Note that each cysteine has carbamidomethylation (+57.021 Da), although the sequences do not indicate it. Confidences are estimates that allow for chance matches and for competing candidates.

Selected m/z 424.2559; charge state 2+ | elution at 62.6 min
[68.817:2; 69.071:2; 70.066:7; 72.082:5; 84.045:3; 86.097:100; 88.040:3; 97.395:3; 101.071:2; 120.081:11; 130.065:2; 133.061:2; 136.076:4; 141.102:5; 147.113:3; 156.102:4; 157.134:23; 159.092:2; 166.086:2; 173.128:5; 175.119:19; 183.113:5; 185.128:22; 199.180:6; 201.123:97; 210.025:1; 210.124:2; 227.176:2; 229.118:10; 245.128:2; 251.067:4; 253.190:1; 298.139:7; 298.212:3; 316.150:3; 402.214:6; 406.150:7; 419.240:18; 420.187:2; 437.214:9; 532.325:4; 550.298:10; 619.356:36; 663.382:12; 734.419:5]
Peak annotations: 86.097: imm. L/I, 88.040: imm. D, 120.081: imm. F, 157.134: a2, 175.119: y1, 185.128: b2, 199.180: int(LL-28), 227.176: int(LL), 298.212: b3, 420.187: y3-17, 437.214: y3, 550.298: y4, 663.382: y5, 734.419: y6
Peptide: LALLFDR
P(correct): 0.55
Close rivals: IALLFDR, 0.20; LAILFDR, 0.20
Mass alone cannot separate the I and L versions.
Observed mass: 846.497 Da

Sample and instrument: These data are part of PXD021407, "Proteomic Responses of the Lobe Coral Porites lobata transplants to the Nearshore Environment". The analysed material came from Porites lobata. The sample: material: coral fragment; extract: host S9 post-mitochondrial protein fraction, tryptic digest. Peptides were produced with trypsin as the protease. Instrument: Q Exactive (fragmentation by HCD).